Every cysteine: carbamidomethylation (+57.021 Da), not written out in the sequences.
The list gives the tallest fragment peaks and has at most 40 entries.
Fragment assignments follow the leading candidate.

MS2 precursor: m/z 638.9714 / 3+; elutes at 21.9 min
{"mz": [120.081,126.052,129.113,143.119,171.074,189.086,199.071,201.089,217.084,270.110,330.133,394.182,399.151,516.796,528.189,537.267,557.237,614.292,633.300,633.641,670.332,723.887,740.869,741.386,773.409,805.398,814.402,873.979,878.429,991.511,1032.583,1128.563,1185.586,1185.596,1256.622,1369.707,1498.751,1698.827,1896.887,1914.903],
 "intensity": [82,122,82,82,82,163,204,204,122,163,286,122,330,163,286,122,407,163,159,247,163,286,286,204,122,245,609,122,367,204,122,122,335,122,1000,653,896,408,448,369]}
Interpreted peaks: y3 (394.182) | y4 (557.237) | y5 (670.332) | y7 (878.429) | y8 (991.511) | y9 (1128.563) | y10 (1185.586) | y11 (1256.622) | y12 (1369.707) | y13 (1498.751) | y14²⁺ (814.402) | y15 (1698.827) | b2 (217.084) | y13-H2O²⁺ (740.869) | y14-H2O²⁺ (805.398) | b2-H2O (199.071) | b3-H2O (270.110) | b4-H2O (399.151) | b5-H2O (528.189) | b12-H2O²⁺ (614.292) | a2 (189.086) | prec-NH3³⁺ (633.300) | prec (1914.903) | internal AE (201.089) | internal AEE (330.133)
Putative IDs:
- ESAEEIAGHIHALYSCK: 0.99
Modifications: only the fixed ones | Chemical formula: C82H127N23O28S | Calculated monoisotopic mass: 1913.8942 Da | Share of listed intensity explained: 77% | Cleavages seen: 12 of 16 | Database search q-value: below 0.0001 | Observed mass: 1913.892 Da

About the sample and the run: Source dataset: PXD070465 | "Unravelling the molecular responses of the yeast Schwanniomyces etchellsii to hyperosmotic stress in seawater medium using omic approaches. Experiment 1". Sample details: organism: Schwanniomyces etchellsii; strain: CECT 11406; material: yeast cells. The digesting enzyme was trypsin. Instrument = TripleTOF 6600+.